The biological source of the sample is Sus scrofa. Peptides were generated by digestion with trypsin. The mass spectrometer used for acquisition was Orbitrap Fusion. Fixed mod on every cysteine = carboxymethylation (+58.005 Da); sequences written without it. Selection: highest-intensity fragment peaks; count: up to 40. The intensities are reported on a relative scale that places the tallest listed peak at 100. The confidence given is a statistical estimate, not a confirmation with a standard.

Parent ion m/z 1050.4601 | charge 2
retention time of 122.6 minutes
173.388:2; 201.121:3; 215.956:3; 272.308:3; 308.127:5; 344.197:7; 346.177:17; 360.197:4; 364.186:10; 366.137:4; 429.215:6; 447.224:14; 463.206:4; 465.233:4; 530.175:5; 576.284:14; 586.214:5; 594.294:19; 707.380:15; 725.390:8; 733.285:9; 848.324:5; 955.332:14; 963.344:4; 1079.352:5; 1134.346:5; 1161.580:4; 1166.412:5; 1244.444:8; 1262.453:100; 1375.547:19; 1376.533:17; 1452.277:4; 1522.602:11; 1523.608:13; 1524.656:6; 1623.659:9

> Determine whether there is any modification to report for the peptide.
Nope.

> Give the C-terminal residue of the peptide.
Lysine (K)

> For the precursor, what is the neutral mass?
Computed: 2098.906 Da. Method: (m/z − 1.00728) × 2.

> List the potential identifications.
ISYLTFLPSDDDFYDCK
Certainty: secure
Could also be: -

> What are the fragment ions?
308.127 y2 | 586.214 y4 | 733.285 y5 | 848.324 y6 | 963.344 y7 | 1262.453 y10 | 1375.547 y11 | 1522.602 y12 | 1623.659 y13 | 201.121 b2 | 364.186 b3 | 725.390 b6 | 1244.444 y10-H2O | 346.177 b3-H2O | 707.380 b6-H2O | 465.233 internal-SYLT | 530.175 internal-PSDDD | 1523.608 y12 M+1

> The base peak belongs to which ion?
The m/z 1262.453 peak is y10, meaning the last 10 residues (PSDDDFYDCK), charge 1+.

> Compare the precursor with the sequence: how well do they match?
Computed m/z 1050.4613, giving -1.2 ppm error.

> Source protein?
SLA class II histocompatibility antigen, DQ haplotype C alpha chain (P15980), residues 173 to 189; it is shared, with other genes numbering 25.